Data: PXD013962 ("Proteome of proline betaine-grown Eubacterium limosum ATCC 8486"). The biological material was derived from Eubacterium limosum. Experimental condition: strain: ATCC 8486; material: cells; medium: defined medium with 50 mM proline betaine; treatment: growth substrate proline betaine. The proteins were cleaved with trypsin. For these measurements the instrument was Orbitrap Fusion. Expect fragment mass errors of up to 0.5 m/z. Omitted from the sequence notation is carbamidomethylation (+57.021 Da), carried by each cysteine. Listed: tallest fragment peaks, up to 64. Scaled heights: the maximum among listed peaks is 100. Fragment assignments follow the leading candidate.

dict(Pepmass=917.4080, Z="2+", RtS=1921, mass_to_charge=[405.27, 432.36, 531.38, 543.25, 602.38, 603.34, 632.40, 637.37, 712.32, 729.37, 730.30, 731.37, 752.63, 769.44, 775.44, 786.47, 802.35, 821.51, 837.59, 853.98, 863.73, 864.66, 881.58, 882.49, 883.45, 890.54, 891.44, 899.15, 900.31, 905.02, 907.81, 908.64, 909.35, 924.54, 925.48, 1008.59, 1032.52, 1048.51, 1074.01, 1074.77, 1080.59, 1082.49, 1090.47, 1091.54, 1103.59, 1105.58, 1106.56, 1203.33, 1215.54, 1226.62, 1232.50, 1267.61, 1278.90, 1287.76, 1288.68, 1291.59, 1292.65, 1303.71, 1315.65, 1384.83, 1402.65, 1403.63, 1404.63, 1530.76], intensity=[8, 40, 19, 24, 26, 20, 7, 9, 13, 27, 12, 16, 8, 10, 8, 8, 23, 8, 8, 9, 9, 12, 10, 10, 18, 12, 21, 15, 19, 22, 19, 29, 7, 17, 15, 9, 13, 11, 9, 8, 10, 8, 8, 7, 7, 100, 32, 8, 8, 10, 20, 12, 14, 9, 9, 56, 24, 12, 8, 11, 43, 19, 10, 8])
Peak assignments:
y3 432.36
y4 531.38
y5 602.38
y6 731.37
y7 802.35
y9 1048.51
y10 1105.58
y11 1291.59
b5 543.25
b6 729.37
b7 786.47
b9 1032.52
b10 1103.59
b11 1232.50
b12 1303.71
b13 1402.65
b14 1530.76
b6-NH3 712.32
b7-NH3 769.44
b11-NH3 1215.54
precursor-H2O(2+) 908.64
b6 iso1 730.30
y10 iso1 1106.56
y11 iso1 1292.65
b13 iso1 1403.63
Peptide call: DAENLWGMDAEAVQER (prob. 99%)
Modified residues: none; Error: +0.8 ppm; Share of listed intensity explained: 57%; Bond coverage: 9 of 15; Species: Eubacterium limosum; Measured neutral mass: 1832.801 Da